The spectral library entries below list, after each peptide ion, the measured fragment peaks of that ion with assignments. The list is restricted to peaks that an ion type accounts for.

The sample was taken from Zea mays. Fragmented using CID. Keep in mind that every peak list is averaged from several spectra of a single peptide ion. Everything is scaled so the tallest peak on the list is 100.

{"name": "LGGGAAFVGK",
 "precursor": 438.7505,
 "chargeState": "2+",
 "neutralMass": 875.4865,
 "peaks": [[204.130,2,"y2"],[243.104,2,"internal-GGGA"],[303.197,10,"y3"],[347.164,2,"internal-GAAF"],[389.210,1,"internal-AAFV"],[450.262,12,"y4"],[521.300,14,"y5"],[574.290,2,"b7"],[592.336,7,"y6"],[649.357,10,"y7"],[706.378,35,"y8"],[763.398,100,"y9"]]}
Confidence: 99%